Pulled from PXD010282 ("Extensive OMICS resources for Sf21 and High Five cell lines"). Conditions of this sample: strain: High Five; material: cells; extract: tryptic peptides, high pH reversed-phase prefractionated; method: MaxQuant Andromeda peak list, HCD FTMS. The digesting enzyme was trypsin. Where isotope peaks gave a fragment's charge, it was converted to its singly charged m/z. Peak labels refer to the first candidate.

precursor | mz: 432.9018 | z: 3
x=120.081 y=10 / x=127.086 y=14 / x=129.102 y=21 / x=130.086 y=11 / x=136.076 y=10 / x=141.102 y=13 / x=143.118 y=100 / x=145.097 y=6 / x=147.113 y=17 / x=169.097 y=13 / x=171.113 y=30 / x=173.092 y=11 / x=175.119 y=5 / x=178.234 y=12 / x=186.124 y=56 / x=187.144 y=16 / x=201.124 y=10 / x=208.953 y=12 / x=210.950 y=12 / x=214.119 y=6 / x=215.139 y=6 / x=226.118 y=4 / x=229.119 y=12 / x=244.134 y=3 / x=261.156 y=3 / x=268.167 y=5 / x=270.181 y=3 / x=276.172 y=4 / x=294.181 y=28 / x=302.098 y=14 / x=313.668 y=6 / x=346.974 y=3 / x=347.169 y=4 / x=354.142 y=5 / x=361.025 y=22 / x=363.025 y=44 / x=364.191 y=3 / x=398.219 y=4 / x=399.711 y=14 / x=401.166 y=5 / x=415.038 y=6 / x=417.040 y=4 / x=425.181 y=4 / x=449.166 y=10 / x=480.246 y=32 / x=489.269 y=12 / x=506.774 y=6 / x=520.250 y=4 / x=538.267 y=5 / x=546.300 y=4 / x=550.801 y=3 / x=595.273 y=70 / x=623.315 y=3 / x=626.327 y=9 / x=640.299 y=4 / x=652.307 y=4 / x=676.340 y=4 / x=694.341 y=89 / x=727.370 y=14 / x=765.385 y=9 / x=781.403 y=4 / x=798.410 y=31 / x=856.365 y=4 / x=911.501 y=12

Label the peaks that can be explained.
y1 (147.113), y2 (261.156), y4 (489.269), y5 (626.327), y5(2+) (313.668), y6 (727.370), y6(2+) (364.191), y7 (798.410), y7(2+) (399.711), y8 (911.501), y9(2+) (506.774), b2 (214.119), y1-H2O (129.102), y1-NH3 (130.086), y2-NH3 (244.134), a2 (186.124), THD internal (354.142), ATHD internal (425.181)

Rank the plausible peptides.
- NVATIATHDLNK: 99%

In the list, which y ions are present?
y1, y2, y4, y5, y6, y7, y8 and y9.

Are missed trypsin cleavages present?
The peptide contains none.

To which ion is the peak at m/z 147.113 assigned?
Ion: y1. m/z: 147.113. Corresponds to the last residue (K), charge 1+.

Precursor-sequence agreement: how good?
We calculate m/z 432.9017, so the error is +0.2 ppm.